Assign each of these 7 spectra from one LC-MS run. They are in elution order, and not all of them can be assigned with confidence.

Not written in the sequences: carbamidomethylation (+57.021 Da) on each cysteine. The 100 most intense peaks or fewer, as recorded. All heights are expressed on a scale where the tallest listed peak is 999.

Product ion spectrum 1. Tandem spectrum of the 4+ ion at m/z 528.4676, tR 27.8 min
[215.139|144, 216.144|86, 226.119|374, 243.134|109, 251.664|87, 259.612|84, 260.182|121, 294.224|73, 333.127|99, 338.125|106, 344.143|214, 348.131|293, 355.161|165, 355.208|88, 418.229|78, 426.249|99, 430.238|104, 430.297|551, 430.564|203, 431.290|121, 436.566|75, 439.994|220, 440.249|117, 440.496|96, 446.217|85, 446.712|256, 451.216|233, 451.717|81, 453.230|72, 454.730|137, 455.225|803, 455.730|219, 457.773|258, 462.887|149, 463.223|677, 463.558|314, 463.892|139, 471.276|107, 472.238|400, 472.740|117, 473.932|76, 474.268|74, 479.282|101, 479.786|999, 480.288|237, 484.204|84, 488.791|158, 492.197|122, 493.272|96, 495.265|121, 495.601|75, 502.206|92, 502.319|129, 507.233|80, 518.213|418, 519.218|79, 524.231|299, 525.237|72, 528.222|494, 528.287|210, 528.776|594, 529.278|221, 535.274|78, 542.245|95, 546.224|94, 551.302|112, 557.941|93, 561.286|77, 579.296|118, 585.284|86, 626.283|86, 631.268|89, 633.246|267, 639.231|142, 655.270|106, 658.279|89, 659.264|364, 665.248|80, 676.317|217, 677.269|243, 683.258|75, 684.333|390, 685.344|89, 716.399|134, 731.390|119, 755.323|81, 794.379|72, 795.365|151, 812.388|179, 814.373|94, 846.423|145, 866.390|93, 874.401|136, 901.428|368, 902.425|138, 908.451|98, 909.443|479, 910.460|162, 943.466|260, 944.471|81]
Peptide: SSS(ph)PCR(+6)T(ph)PEPDNDAHLR(+6)
Confidence: 0.35
Lower-ranked matches: SS(ph)S(ph)PCR(+6)TPEPDNDAHLR(+6) (confidence 0.20); SS(ph)SPCR(+6)T(ph)PEPDNDAHLR(+6) (confidence 0.10); S(ph)SSPCR(+6)T(ph)PEPDNDAHLR(+6) (confidence 0.05)
The site of the modification is ambiguous.
Peak annotations, assuming the first: 251.66 y4 2+; 294.22 y2; 472.24 y8 2+; 472.74 y8 2+ M+1; 502.32 y4; 585.28 y10 2+; 731.39 y6; 846.42 y7; 943.47 y8; 944.47 y8 M+1

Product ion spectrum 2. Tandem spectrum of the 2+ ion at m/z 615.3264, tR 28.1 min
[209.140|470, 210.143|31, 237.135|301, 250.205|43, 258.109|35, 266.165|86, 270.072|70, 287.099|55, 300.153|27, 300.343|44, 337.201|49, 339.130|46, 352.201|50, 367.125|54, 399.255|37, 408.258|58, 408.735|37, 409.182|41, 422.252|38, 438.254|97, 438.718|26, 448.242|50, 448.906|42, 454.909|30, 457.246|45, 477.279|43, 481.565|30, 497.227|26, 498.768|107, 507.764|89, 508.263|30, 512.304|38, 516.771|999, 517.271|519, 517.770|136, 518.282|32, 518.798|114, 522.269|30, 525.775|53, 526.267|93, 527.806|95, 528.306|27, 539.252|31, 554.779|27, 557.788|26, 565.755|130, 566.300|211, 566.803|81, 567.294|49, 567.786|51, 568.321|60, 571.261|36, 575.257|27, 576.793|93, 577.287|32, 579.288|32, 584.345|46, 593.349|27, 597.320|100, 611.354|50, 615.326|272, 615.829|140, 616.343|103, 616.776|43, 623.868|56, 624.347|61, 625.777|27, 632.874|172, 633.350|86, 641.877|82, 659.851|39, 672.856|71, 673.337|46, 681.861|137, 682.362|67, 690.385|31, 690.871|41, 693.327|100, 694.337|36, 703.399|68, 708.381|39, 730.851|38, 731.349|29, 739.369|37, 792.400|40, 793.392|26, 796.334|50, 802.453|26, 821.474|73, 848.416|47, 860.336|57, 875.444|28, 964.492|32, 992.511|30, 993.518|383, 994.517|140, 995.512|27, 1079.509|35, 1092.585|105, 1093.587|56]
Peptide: HVGDLGNVTADK(+4)
Confidence: 0.99
Lower-ranked matches: -
Error: +2.7 ppm; Bond coverage: 10 of 11; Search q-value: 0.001
Peak annotations: 209.14 a2; 210.14 a2 M+1; 237.14 b2; 266.17 y2; 337.20 y3; 409.18 b4; 438.25 y4; 438.72 b9-NH3 2+; 522.27 b5; 579.29 b6; 615.33 p 2+; 615.83 p 2+ M+1; 633.35 y6-H2O; 690.39 y7-H2O; 693.33 b7; 694.34 b7 M+1; 708.38 y7; 792.40 b8; 821.47 y8; 875.44 b9-H2O; 964.49 b10; 993.52 y10; 994.52 y10 M+1; 995.51 y10 M+2; 1079.51 b11; 1092.59 y11; 1093.59 y11 M+1

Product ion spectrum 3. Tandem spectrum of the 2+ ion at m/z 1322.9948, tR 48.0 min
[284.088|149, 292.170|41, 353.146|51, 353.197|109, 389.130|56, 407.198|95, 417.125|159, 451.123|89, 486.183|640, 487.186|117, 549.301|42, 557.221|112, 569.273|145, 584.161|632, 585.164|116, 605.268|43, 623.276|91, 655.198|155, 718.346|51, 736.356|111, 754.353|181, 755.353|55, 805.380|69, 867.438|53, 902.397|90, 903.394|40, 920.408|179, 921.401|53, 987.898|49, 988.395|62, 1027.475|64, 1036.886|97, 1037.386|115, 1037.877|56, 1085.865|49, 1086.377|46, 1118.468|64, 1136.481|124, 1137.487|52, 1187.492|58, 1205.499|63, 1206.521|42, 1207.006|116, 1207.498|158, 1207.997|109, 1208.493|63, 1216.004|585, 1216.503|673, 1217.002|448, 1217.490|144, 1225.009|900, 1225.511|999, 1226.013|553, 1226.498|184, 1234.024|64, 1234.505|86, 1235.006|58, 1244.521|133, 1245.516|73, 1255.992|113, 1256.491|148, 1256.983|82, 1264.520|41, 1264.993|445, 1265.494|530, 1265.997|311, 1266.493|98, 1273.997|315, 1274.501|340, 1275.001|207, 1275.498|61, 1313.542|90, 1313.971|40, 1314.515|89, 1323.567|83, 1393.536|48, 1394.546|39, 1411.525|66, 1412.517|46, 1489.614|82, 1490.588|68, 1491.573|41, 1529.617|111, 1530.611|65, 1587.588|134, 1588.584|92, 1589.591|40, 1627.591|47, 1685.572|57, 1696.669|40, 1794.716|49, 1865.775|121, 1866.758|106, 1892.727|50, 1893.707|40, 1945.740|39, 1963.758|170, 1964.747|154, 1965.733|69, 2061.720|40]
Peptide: ER(+6)DSELS(ph)DTDS(ph)GCCLGQSESDK(+4)
Confidence: 0.99
Lower-ranked matches: -
Error: +6.1 ppm; Bond coverage: 13 of 21; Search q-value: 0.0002
Peak annotations: 292.17 b2; 353.20 y3; 407.20 b3; 569.27 y5; 605.27 b5-H2O; 623.28 b5; 718.35 b6-H2O; 736.36 b6; 754.35 y7; 755.35 y7 M+1; 805.38 b7-H3PO4; 867.44 y8; 920.41 b8-H3PO4; 1027.48 y9; 1136.48 b10-H3PO4; 1137.49 b10-H3PO4 M+1; 1187.49 y10; 1226.50 y11-H2O; 1244.52 y11; 1245.52 y11 M+1; 1274.00 p-H3PO4 2+; 1274.50 p-H3PO4 2+ M+1; 1275.00 p-H3PO4 2+ M+2; 1275.50 p-H3PO4 2+ M+3; 1313.54 y12-H3PO4; 1313.97 p-H2O 2+; 1411.53 y12; 1412.52 y12 M+1; 1529.62 y14-H3PO4; 1530.61 y14-H3PO4 M+1; 1627.59 y14

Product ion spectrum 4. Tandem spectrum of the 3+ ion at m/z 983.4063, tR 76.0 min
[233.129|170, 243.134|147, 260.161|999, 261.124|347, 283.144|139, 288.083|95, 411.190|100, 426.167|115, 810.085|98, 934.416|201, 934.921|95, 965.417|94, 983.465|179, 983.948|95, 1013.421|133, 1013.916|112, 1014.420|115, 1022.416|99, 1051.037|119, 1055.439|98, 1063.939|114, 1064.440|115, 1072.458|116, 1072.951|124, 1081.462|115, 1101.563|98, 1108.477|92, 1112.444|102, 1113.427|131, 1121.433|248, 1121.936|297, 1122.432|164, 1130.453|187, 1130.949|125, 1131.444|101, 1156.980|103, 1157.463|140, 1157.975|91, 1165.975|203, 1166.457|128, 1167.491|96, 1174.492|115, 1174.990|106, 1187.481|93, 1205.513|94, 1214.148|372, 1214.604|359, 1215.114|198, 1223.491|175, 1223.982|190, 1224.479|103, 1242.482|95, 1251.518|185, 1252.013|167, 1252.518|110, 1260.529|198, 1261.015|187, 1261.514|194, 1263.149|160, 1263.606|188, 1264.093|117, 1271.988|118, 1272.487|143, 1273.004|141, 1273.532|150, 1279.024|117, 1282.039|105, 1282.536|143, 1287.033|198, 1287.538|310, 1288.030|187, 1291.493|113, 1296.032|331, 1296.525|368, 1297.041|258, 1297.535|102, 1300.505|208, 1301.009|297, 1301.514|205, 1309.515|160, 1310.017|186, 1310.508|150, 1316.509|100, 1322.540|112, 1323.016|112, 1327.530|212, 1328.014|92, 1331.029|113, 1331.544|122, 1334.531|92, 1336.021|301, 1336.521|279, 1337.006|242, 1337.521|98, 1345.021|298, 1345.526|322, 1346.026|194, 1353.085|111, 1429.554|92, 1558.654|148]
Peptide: EEGLLTHS(ph)EEELEHSQDTDADDGALQ
Confidence: 0.55
Lower-ranked matches: EEGLLT(ph)HSEEELEHSQDTDADDGALQ (confidence 0.35)
The site of the modification is ambiguous.
Peak annotations, assuming the first: 243.13 y2-NH3; 260.16 y2; 288.08 DDG internal; 411.19 b4-H2O; 1013.42 b17-H2O 2+; 1013.92 b17-H2O 2+ M+1; 1014.42 b17-H2O 2+ M+2; 1022.42 b17 2+; 1063.94 b18-H2O 2+; 1064.44 b18-H2O 2+ M+1; 1081.46 b19-H3PO4 2+; 1121.43 b19-H2O 2+; 1121.94 b19-H2O 2+ M+1; 1122.43 b19-H2O 2+ M+2; 1130.45 b19 2+; 1130.95 b19 2+ M+1; 1131.44 b19 2+ M+2; 1156.98 b20-H2O 2+; 1157.46 b20-NH3 2+; 1165.98 b20 2+; 1174.49 b21-H3PO4 2+; 1174.99 b21-H3PO4 2+ M+1; 1187.48 b10-H2O; 1223.49 b21 2+; 1251.52 y22-H2O 2+; 1252.01 y22-H2O 2+ M+1; 1252.52 y22-H2O 2+ M+2; 1260.53 y22 2+; 1271.99 b22-H2O 2+; 1272.49 b22-H2O 2+ M+1; 1296.03 b24-H3PO4 2+; 1296.53 b24-H3PO4 2+ M+1; 1300.51 b23-H2O 2+; 1301.01 b23-H2O 2+ M+1; 1301.51 b23-H2O 2+ M+2; 1309.52 b23 2+; 1310.02 b23 2+ M+1; 1310.51 b23 2+ M+2; 1316.51 b11-H2O; 1334.53 b11; 1336.02 b24-H2O 2+; 1336.52 b24-H2O 2+ M+1; 1345.02 b24 2+; 1345.53 b24 2+ M+1; 1346.03 b24 2+ M+2; 1558.65 b13-H2O

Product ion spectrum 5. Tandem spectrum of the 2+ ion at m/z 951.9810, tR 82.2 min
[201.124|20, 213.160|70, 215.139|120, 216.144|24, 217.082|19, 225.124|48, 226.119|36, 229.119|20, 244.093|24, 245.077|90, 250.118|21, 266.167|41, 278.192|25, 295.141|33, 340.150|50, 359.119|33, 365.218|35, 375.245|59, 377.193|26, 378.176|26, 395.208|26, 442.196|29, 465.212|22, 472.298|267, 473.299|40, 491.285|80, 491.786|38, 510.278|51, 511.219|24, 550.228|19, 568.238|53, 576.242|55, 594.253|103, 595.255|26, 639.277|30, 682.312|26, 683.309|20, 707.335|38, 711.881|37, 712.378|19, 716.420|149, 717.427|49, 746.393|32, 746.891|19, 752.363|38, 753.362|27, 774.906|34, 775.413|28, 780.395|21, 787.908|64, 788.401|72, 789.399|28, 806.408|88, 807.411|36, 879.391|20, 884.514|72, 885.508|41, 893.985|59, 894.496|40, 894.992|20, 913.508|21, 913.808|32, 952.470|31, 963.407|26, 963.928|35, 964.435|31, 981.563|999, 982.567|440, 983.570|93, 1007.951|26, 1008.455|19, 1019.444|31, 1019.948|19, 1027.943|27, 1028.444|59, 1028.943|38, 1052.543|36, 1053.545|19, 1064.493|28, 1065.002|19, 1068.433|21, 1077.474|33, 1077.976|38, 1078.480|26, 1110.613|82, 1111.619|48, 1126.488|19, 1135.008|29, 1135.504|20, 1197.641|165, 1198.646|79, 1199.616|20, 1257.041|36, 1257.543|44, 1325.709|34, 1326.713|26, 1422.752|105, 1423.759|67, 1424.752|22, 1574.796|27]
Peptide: LVTS(ph)PQSEPPAPFPPPR(+6)
Confidence: 0.95
Lower-ranked matches: -
Error: +4.8 ppm; Bond coverage: 11 of 16
Peak annotations: 201.12 VT internal; 213.16 b2; 217.08 SE internal; 226.12 PQ internal; 278.19 y2; 375.25 y3; 442.20 PQSE internal; 472.30 y4; 473.30 y4 M+1; 491.29 y9 2+; 491.79 y9 2+ M+1; 711.88 y13 2+; 712.38 y13 2+ M+1; 716.42 y6; 717.43 y6 M+1; 746.39 y14-H3PO4 2+; 746.89 y14-H3PO4 2+ M+1; 884.51 y8; 981.56 y9; 982.57 y9 M+1; 983.57 y9 M+2; 1019.44 b9; 1110.61 y10; 1111.62 y10 M+1; 1197.64 y11; 1198.65 y11 M+1; 1325.71 y12; 1326.71 y12 M+1; 1422.75 y13; 1423.76 y13 M+1; 1424.75 y13 M+2

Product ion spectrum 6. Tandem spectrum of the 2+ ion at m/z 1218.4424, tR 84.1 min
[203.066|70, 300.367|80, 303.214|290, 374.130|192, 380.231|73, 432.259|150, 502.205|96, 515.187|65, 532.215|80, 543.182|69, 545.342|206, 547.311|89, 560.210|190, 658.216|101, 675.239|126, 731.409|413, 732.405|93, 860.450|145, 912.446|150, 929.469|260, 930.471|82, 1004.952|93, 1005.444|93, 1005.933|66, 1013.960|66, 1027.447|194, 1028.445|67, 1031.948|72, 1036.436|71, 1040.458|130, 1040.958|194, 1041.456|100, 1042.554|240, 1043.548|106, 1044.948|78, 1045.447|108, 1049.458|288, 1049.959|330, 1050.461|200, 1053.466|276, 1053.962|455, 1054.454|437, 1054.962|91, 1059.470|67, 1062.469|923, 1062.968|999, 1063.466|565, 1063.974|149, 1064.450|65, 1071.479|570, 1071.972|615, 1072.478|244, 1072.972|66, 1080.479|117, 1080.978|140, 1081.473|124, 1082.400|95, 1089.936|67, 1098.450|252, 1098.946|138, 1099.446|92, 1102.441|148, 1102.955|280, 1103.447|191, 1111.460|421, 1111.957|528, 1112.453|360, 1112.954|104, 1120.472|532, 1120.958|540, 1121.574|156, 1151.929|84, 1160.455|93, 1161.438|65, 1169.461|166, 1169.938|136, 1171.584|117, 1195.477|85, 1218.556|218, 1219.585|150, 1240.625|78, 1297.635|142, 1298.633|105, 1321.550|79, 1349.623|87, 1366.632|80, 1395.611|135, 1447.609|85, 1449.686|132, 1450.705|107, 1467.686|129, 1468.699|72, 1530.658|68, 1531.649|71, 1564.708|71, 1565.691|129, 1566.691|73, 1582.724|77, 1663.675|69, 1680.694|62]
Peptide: DSGNWDTS(ph)GS(ph)ELS(ph)EGELEKR
Confidence: 0.95
Lower-ranked matches: -
Error: +4.0 ppm; Bond coverage: 10 of 19; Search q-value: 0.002
Peak annotations: 203.07 b2; 303.21 y2; 374.13 b4; 432.26 y3; 532.22 a5; 543.18 b5-NH3; 545.34 y4; 560.21 b5; 658.22 b6-NH3; 675.24 b6; 731.41 y6; 860.45 y7; 929.47 y8-H3PO4; 930.47 y8-H3PO4 M+1; 1027.45 y8; 1028.45 y8 M+1; 1042.55 y9-H3PO4; 1082.40 b19-H3PO4 2+; 1151.93 y19-H2O 2+; 1169.46 p-H3PO4 2+; 1171.58 y10-H3PO4; 1395.61 y12-H3PO4; 1663.68 y14-H3PO4

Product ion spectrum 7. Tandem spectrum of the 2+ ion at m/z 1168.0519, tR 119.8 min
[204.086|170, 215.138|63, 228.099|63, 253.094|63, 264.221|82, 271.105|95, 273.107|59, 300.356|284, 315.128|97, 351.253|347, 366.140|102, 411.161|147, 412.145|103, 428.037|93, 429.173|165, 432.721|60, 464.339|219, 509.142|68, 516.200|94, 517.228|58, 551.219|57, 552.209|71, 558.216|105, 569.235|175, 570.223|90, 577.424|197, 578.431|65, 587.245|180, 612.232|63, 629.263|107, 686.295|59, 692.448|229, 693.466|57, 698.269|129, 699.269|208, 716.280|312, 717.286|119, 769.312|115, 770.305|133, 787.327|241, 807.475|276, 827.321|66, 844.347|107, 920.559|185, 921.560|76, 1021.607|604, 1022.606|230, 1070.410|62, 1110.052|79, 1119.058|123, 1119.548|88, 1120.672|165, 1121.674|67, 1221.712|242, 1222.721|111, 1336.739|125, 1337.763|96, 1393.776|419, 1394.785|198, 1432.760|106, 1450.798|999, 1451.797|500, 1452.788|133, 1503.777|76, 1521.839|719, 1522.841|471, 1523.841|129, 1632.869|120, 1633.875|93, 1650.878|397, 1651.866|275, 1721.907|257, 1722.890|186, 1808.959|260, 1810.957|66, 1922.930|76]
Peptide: SAS(ph)SNSAEAGGDTVTLDDILSLK(+4)
Confidence: 0.70
Lower-ranked matches: SASS(ph)NSAEAGGDTVTLDDILSLK(+4) (confidence 0.15); S(ph)ASSNSAEAGGDTVTLDDILSLK(+4) (confidence 0.10)
The site of the modification is ambiguous.
Peak annotations, assuming the first: 215.14 TL internal; 228.10 b3-H3PO4; 264.22 y2; 315.13 b4-H3PO4; 351.25 y3; 429.17 b5-H3PO4; 464.34 y4; 509.14 b5-H2O; 516.20 b6-H3PO4; 577.42 y5; 578.43 y5 M+1; 587.25 b7-H3PO4; 692.45 y6; 716.28 b8-H3PO4; 717.29 b8-H3PO4 M+1; 787.33 b9-H3PO4; 807.48 y7; 844.35 b10-H3PO4; 920.56 y8; 921.56 y8 M+1; 1021.61 y9; 1022.61 y9 M+1; 1119.06 p-H3PO4 2+; 1120.67 y10; 1121.67 y10 M+1; 1221.71 y11; 1222.72 y11 M+1; 1336.74 y12; 1393.78 y13; 1394.79 y13 M+1; 1432.76 y14-H2O; 1450.80 y14; 1451.80 y14 M+1; 1452.79 y14 M+2; 1521.84 y15; 1522.84 y15 M+1; 1523.84 y15 M+2; 1632.87 y16-H2O; 1633.88 y16-H2O M+1; 1650.88 y16; 1721.91 y17; 1808.96 y18

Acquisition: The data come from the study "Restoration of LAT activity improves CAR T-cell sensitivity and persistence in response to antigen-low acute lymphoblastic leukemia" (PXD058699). Sample: Homo sapiens. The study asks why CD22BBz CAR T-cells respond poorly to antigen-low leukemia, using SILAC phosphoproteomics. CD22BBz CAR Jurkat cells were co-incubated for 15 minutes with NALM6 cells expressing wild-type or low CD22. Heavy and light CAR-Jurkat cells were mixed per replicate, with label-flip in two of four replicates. The sample: strain: Jurkat (CD22BBz CAR clone) co-incubated with NALM6; material: cells; time: 15 min co-incubation; extract: phosphopeptides (TiO2 and Fe-NTA enrichment); fraction: high pH fraction 6. Proteolysis was carried out with trypsin. Fragment spectra were generated by HCD and measured on Q Exactive HF-X.